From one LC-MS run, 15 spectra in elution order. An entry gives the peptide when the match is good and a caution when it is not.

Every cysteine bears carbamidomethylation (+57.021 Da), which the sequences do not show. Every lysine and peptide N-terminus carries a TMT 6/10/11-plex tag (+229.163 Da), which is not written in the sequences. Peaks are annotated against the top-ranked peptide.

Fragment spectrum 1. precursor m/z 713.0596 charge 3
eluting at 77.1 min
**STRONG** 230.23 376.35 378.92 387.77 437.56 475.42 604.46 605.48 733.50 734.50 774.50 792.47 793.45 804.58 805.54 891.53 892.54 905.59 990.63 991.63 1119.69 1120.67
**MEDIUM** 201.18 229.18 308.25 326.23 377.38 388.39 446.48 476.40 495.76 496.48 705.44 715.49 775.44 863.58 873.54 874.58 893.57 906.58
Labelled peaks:
376.35	y1 +K
475.42	y2 +V
604.46	y3 +E
733.50	y4 +E
804.58	y5 +A
905.59	y6 +T
705.44	b5
792.47	b6 +S
891.53	b7 +V
446.48	b7^2+
990.63	b8 +V
495.76	b8^2+
1119.69	b9 +E
715.49	y4-H2O
774.50	b6-H2O
873.54	b7-H2O
863.58	a7
377.38	y1 isotope
476.40	y2 isotope
605.48	y3 isotope
734.50	y4 isotope
775.44	b6-H2O isotope
793.45	b6 isotope
805.54	y5 isotope
874.58	b7-H2O isotope
892.54	b7 isotope
906.58	y6 isotope
991.63	b8 isotope
Ranked matches:
#1 STGETSVVELTAEEVK 0.99
Error: +0.1 ppm
Protein match: Mitochondrial 10-formyltetrahydrofolate dehydrogenase (ALDH1L2, Q3SY69)

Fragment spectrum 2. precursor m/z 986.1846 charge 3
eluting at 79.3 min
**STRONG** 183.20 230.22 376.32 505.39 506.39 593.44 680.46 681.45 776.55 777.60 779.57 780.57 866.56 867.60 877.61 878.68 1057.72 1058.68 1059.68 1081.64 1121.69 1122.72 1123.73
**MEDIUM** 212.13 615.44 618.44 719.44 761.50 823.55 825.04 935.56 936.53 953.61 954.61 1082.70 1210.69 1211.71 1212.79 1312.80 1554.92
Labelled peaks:
376.32	y1 +K
505.39	y2 +E
618.44	y3 +I
719.44	y4 +T
776.55	y5 +G
877.61	y6 +T
1121.69	y8 +PM[+15.9949]
506.39	b2 +YL
593.44	b3 +S
680.46	b4 +S
779.57	b5 +V
866.56	b6 +S
953.61	b7 +S
1081.64	b8 +Q
1210.69	b9 +E
761.50	b5-H2O
935.56	b7-H2O
867.60	b6 isotope
954.61	b7 isotope
1082.70	b8 isotope
Ranked matches:
#1 YLSSVSSQETQGGPLAPM[+15.9949]TGTIEK with an M+1 precursor 0.90
Protein match: Methylcrotonoyl-CoA carboxylase subunit alpha, mitochondrial (MCCC1, Q96RQ3)

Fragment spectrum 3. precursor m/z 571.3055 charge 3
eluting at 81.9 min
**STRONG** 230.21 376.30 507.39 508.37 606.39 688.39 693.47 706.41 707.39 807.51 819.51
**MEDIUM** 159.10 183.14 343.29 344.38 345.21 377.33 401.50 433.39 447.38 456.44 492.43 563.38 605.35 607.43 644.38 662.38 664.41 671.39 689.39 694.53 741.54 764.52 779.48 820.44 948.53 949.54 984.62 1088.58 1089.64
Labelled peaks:
376.30	y1 +K
507.39	y2 +M
606.39	y3 +V
693.47	y4 +S
764.52	y5 +A
447.38	y6^2+ +E
605.35	b3 +DME
706.41	b4 +T
819.51	b5 +I
948.53	b6 +E
1089.64	y8-H2O
688.39	b4-H2O
401.50	b5-H2O^2+
1088.58	b8-H2O
377.33	y1 isotope
508.37	y2 isotope
607.43	y3 isotope
689.39	b4-H2O isotope
694.53	y4 isotope
707.39	b4 isotope
820.44	b5 isotope
949.54	b6 isotope
Ranked matches:
#1 DMETIEASVMK 0.99
Error: +0.5 ppm
Protein match: Pyruvate dehydrogenase E1 component subunit beta, mitochondrial (PDHB, P11177)

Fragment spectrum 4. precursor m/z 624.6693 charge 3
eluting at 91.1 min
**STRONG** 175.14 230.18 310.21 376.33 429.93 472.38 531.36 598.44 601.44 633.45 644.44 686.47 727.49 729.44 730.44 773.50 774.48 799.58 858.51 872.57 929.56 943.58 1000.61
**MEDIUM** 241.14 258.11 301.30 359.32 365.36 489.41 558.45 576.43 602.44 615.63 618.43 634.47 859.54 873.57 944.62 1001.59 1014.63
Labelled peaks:
175.14	y1 +R
531.36	y4 +S[+27.9949]QL
644.44	y5 +L
773.50	y6 +E
872.57	y7 +V
943.58	y8 +A
1014.63	y9 +A
359.32	b1 +E
601.44	b3 +IE
301.30	b3^2+
729.44	b4 +Q
365.36	b4^2+
858.51	b5 +E
929.56	b6 +A
1000.61	b7 +A
472.38	b2 or y8^2+
602.44	b3 isotope
730.44	b4 isotope
774.48	y6 isotope
859.54	b5 isotope
873.57	y7 isotope
944.62	y8 isotope
1001.59	b7 isotope
Ranked matches:
#1 EIEQEAAVELS[+27.9949]QLR 0.85
Error: +1.2 ppm
Protein match: Cytochrome b-c1 complex subunit Rieske, mitochondrial (UQCRFS1, P47985)

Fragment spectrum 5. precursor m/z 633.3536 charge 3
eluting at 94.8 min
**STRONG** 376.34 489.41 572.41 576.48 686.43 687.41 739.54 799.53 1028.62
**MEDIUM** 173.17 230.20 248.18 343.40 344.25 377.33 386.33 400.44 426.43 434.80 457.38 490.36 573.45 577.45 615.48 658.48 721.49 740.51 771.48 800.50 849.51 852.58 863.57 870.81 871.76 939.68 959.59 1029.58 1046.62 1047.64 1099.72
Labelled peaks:
376.34	y1 +K
489.41	y2 +L
576.48	y3 +S
739.54	y4 +Y
852.58	y5 +I
939.68	y6 +S
1099.72	y7 +C
457.38	b3 +GGL
572.41	b4 +D
686.43	b5 +N
799.53	b6 +I
400.44	b6^2+
959.59	b7 +C
1046.62	b8 +S
1028.62	b8-H2O
658.48	a5
377.33	y1 isotope
490.36	y2 isotope
573.45	b4 isotope
577.45	y3 isotope
687.41	b5 isotope
740.51	y4 isotope
800.50	b6 isotope
1029.58	b8-H2O isotope
1047.64	b8 isotope
Ranked matches:
#1 GGLDNICSIYSLK 0.99
Error: +0.3 ppm
Protein match: Guanine nucleotide-binding protein G(I)/G(S)/G(T) subunit beta-2 (GNB2, P62879)

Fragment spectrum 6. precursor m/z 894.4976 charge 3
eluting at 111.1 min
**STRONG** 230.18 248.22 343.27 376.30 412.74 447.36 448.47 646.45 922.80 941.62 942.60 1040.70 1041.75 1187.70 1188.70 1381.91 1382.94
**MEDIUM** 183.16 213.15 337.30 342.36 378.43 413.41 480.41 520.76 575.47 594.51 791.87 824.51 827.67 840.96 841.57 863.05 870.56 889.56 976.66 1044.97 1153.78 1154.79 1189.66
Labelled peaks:
376.30	y1 +K
447.36	y2 +A
575.47	y3 +Q
646.45	y4 +A
889.56	y7 +GGE
976.66	y8 +S
1187.70	y10 +PN
594.51	y10^2+
343.27	b1 +L
378.43	b6^2+
870.56	b7 +S[+27.9949]
941.62	b8 +A
1040.70	b9 +V
1153.78	b10 +L
1381.91	b12 +LD
942.60	b8 isotope
1041.75	b9 isotope
1154.79	b10 isotope
1382.94	b12 isotope
Ranked matches:
#1 LVGQGAS[+27.9949]AVLLDLPNSGGEAQAK 0.85
Error: -3.4 ppm
Protein match: 3-hydroxyacyl-CoA dehydrogenase type-2 (HSD17B10, Q99714)

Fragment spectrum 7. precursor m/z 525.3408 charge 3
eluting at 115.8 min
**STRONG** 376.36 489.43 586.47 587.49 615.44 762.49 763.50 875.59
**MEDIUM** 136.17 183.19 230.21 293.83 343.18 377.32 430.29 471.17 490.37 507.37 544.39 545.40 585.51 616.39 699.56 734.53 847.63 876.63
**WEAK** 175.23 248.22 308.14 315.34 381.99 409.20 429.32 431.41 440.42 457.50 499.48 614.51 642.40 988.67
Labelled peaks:
376.36	y1 +K
489.43	y2 +I
586.47	y3 +P
293.83	y3^2+
699.56	y4 +L
430.29	b2 +SL
544.39	b3 +N
615.44	b4 +A
762.49	b5 +F
381.99	b5^2+
875.59	b6 +L
988.67	b7 +L
429.32	b6-H2O^2+
734.53	a5
377.32	y1 isotope
490.37	y2 isotope
545.40	b3 isotope
587.49	y3 isotope
616.39	b4 isotope
763.50	b5 isotope
876.63	b6 isotope
Ranked matches:
#1 SLNAFLLPIK 0.99
Error: -0.2 ppm
Protein match: GMP synthase [glutamine-hydrolyzing] (GMPS, P49915)

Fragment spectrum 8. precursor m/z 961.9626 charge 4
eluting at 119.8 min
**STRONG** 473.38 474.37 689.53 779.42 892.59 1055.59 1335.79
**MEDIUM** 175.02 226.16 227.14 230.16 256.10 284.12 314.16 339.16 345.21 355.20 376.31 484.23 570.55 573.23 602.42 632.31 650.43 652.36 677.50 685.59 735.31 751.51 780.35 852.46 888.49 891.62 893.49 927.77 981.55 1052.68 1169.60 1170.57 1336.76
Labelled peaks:
376.31	y1 +K
473.38	y2 +P
602.42	y3 +E
689.53	y4 +S
345.21	y4^2+
852.46	y5 +Y
981.55	y6 +E
1052.68	y7 +A
1335.79	y9 +PW
650.43	b4
779.42	b5 +E
892.59	b6 +L
1055.59	b7 +Y
1169.60	b8 +N
632.31	b4-H2O
474.37	y2 isotope
780.35	b5 isotope
893.49	b6 isotope
1170.57	b8 isotope
1336.76	y9 isotope
Ranked matches:
#1 SEGFELYNNSTQN[+0.9840]GSPESPQLPWAEYSEPK 0.70

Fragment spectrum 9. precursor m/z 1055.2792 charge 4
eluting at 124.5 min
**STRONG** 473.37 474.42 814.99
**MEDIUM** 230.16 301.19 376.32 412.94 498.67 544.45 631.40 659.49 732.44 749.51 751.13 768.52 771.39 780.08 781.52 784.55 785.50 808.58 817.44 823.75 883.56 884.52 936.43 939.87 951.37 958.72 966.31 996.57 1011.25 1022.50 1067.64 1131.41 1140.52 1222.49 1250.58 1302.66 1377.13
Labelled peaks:
376.32	y1 +K
473.37	y2 +P
544.45	y3 +A
631.40	y4 +S
732.44	y5 +T
301.19	b1 +A
768.52	b5
883.56	b6 +D
996.57	b7 +L
1067.64	b8 +A
780.08	b12^2+
1140.52	b19^2+
474.42	y2 isotope
Ranked matches:
#1 AQPLEDLASFQELSQTPGHTEELAN[+0.9840]GAADSFTSAPK with an M+1 precursor 0.75
#2 AQPLEDLASFQELSQ[+0.9840]TPGHTEELANGAADSFTSAPK with an M+1 precursor 0.05
Protein match: Proliferation marker protein Ki-67 (MKI67, P46013)

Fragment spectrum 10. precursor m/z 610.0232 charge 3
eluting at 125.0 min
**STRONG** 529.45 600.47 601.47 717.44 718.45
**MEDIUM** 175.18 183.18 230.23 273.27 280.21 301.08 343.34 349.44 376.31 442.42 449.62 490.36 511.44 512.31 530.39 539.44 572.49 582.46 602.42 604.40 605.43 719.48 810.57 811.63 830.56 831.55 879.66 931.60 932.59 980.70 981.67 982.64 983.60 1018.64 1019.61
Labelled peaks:
175.18	y1 +R
490.36	y3 +WE
604.40	y4 +N
717.44	y5 +I
830.56	y6 +I
931.60	y7 +T
1018.64	y8 +S
343.34	b1 +L
442.42	b2 +V
529.45	b3 +S
600.47	b4 +A
349.44	b5^2+ +P
810.57	b6 +L
449.62	b7^2+ +S
511.44	b3-H2O
582.46	b4-H2O
879.66	b7-H2O
980.70	b8-H2O
572.49	a4
530.39	b3 isotope
601.47	b4 isotope
605.43	y4 isotope
932.59	y7 isotope
981.67	b8-H2O isotope
Ranked matches:
#1 LVSAPLSTIINWER 0.99
Error: +1.1 ppm

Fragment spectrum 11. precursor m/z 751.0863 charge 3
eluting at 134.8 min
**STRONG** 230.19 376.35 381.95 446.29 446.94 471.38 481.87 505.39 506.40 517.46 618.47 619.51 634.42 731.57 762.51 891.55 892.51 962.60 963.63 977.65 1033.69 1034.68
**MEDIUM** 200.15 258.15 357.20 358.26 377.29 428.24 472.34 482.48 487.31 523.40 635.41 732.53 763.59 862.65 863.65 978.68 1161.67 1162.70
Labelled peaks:
376.35	y1 +K
505.39	y2 +E
618.47	y3 +L
731.57	y4 +L
862.65	y5 +M
977.65	y6 +D
471.38	b2 +QL
634.42	b3 +Y
762.51	b4 +Q
381.95	b4^2+
891.55	b5 +E
446.29	b5^2+
962.60	b6 +A
481.87	b6^2+
1033.69	b7 +A
517.46	b7^2+
1161.67	b8 +Q
487.31	y2-H2O
863.65	a5
377.29	y1 isotope
472.34	b2 isotope
506.40	y2 isotope
619.51	y3 isotope
635.41	b3 isotope
732.53	y4 isotope
763.59	b4 isotope
892.51	b5 isotope
963.63	b6 isotope
978.68	y6 isotope
1162.70	b8 isotope
Ranked matches:
#1 QLYQEAAQLDMLLEK 0.99
Error: +1.6 ppm
Protein match: Flotillin-1 (FLOT1, O75955)

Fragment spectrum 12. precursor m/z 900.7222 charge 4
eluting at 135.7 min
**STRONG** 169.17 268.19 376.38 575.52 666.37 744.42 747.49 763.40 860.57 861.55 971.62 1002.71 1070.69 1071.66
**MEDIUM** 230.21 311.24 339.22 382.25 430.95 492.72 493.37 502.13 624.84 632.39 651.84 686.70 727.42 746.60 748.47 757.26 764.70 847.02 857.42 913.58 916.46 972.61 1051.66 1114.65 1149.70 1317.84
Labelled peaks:
666.37	y6
763.40	y7 +P
382.25	y7^2+
860.57	y8 +P
430.95	y8^2+
1317.84	y13
744.42	b5
857.42	b6 +L
971.62	b7 +N
1070.69	b8 +V
746.60	y7-NH3
727.42	b5-NH3
1149.70	b9-H2O
861.55	y8 isotope
972.61	b7 isotope
1071.66	b8 isotope
Ranked matches:
#1 DDLGNLNVPDSSLPAENEATGPGFVPPPLAPIR with an M+1 precursor 0.90
Protein match: Melanoma inhibitory activity protein 2 (MIA2, Q96PC5)

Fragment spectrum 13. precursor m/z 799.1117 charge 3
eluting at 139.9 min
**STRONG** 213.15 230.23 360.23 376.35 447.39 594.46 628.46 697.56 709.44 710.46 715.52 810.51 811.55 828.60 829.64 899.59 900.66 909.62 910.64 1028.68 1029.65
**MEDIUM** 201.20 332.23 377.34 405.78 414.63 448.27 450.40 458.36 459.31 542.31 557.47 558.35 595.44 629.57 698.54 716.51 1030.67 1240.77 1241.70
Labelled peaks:
376.35	y1 +K
447.39	y2 +A
594.46	y3 +F
709.44	y4 +D
810.51	y5 +T
405.78	y5^2+
909.62	y6 +V
458.36	b2 +S[+27.9949]L
557.47	b3 +V
628.46	b4 +A
715.52	b5 +S
828.60	b6 +L
899.59	b7 +A
450.40	b7^2+
1028.68	b8 +E
1240.77	b10 +PD
697.56	b5-H2O
377.34	y1 isotope
448.27	y2 isotope
595.44	y3 isotope
629.57	b4 isotope
698.54	b5-H2O isotope
716.51	b5 isotope
811.55	y5 isotope
829.64	b6 isotope
900.66	b7 isotope
910.64	y6 isotope
1029.65	b8 isotope
Ranked matches:
#1 S[+27.9949]LVASLAEPDFVVTDFAK 0.85
Error: +1.9 ppm
Protein match: Ubiquitin-like modifier-activating enzyme 1 (UBA1, P22314)

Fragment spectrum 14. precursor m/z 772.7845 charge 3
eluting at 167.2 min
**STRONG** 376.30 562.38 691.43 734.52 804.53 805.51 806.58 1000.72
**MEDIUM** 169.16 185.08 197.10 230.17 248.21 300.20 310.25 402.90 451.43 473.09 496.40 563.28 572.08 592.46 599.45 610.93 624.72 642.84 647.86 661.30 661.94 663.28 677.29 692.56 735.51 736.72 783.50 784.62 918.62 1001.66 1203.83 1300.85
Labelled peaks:
376.30	y1 +K
562.38	y2 +W
677.29	y3 +D
734.52	y4 +G
805.51	y5 +A
918.62	y6 +I
1203.83	y9 +GEV
592.46	b3 +SFQ
691.43	b4 +V
804.53	b5 +I
402.90	b5^2+
1000.72	b7 or y16^2+
692.56	b4 isotope
735.51	y4 isotope
806.58	y5 isotope
Ranked matches:
#1 SFQVIPVLGEVIAGDWK 0.99
Error: +0.9 ppm
Protein match: 2-methoxy-6-polyprenyl-1,4-benzoquinol methylase, mitochondrial (COQ5, Q5HYK3)

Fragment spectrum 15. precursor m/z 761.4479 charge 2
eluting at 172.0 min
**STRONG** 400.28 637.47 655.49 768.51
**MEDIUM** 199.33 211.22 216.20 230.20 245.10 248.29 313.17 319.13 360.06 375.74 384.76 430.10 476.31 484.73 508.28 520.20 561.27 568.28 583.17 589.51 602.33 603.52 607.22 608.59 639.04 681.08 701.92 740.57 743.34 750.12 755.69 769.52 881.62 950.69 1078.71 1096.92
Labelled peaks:
313.17	y2 +FF
400.28	b2 +AV
568.28	b4 +PA
655.49	b5 +S
768.51	b6 +L
881.62	b7 +I
637.47	b5-H2O
950.69	b8-H2O
1078.71	b9-H2O
740.57	a6
769.52	b6 isotope
Ranked matches:
#1 AVPASLISQLFF 0.99
Error: +0.5 ppm
Protein match: Nuclear receptor subfamily 2 group F member 6 (NR2F6, P10588)

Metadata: Sampled organism(s): Homo sapiens. Digestion: trypsin. Mass spectrometer: Orbitrap Fusion. Fragmentation method: HCD. The fragment scans are low resolution (about ±0.5 m/z).